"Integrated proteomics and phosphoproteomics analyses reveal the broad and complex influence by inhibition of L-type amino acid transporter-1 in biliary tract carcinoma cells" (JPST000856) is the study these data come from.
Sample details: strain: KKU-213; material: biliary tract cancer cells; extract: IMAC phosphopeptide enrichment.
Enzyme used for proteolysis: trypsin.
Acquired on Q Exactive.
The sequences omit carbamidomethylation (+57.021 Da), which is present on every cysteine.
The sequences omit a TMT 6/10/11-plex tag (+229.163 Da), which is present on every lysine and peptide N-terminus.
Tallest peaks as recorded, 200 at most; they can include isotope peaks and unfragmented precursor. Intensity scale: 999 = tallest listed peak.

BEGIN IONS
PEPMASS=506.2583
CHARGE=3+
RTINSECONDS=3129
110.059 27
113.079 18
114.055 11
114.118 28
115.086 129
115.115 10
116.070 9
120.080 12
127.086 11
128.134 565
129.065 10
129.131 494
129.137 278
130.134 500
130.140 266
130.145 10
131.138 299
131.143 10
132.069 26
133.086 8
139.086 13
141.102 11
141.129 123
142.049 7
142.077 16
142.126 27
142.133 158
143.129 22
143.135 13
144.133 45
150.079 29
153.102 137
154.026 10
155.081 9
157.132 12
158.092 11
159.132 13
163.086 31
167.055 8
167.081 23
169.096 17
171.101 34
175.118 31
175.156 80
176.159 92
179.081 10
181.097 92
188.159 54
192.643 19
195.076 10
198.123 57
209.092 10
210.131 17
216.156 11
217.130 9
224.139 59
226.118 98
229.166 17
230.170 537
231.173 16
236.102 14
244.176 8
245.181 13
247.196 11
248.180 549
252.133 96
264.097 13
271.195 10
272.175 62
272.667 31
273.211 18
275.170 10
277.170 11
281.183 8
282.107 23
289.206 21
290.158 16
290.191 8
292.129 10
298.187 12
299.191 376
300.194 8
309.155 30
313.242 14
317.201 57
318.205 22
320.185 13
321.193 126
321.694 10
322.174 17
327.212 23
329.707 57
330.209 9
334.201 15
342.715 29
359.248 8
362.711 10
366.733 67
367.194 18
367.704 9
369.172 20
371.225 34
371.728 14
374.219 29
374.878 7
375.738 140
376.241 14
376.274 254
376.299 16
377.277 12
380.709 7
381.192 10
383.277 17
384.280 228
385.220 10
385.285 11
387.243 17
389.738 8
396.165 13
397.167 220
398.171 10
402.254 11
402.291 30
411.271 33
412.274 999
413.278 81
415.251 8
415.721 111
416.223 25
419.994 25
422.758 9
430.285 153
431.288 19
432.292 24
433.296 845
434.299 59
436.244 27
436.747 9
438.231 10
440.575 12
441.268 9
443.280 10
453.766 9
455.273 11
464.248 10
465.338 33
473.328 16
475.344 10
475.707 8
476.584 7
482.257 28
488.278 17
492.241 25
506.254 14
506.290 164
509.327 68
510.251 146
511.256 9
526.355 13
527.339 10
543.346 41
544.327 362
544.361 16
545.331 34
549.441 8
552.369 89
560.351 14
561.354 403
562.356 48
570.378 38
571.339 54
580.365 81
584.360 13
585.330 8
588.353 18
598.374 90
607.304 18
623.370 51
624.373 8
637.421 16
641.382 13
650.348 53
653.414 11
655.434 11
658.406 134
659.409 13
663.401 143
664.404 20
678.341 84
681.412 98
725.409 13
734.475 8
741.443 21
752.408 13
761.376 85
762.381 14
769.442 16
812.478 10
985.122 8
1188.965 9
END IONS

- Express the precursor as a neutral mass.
  A neutral mass of 1515.753 Da follows from (m/z − 1.00728) × 3.

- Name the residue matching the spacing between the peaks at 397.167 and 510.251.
  With a residue mass of 113.084, leucine or isoleucine (L/I) matches the gap of 113.084.

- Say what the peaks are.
  b2-H3PO4+ (412.274) | y2+ (433.296) | tag reporter (128.134) | cleaved tag (230.170) | tag reporter (130.134) | tag reporter (129.131) | y3+ (561.354) | y3-NH3+ (544.327) | tag reporter (131.138) | tag reporter (129.137) | tag reporter (130.140) | y1+ (376.274) | b1+ (397.167) | b2+ (510.251) | y4+ (658.406) | y4-NH3++ (321.193) | internal PQ (226.118) | b5-H3PO4+ (761.376) | b4+ (678.341) | b2-H3PO4+ 13C (413.278) | b4-H3PO4+ (580.365) | b3-H3PO4+ (509.327) | y2+ 13C (434.299) | internal PQ-CO (198.123) | y4++ (329.707) | a4+ (650.348) | y3+ 13C (562.356) | y3-H2O+ (543.346) | y3-NH3+ 13C (545.331) | y5-H3PO4++ (371.225) | y3-NH3++ (272.667) | a2+ (482.257) | b2-H2O+ (492.241) | y5-H3PO4+ (741.443) | a1+ (369.172) | b3+ (607.304) | internal PA (169.096) | cleaved tag 13C (231.173) | y5-H3PO4++ 13C (371.728) | parent+++ (506.254) | b5-H3PO4+ 13C (762.381) | y4-NH3+ (641.382) | y4+ 13C (659.409) | y1+ 13C (377.277) | internal PA-CO (141.102) | y7-H3PO4++ (455.273) | b1+ 13C (398.171) | tag reporter (131.143) | tag reporter (130.145) | y6-H3PO4+ (812.478) | y4-NH3++ 13C (321.694) | b2+ 13C (511.256) | y4++ 13C (330.209) | y1-NH3+ (359.248) | y3++ (281.183)

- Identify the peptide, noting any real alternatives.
  S(ph)LPAT(ph)PQGK (confidence 0.99)

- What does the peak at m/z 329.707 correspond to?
  The peak at m/z 329.707 is assigned to y4++, which represents the last 4 residues (PQGK), charge 2+.

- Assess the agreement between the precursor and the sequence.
  The computed m/z is 506.2574; the error is therefore +1.7 ppm.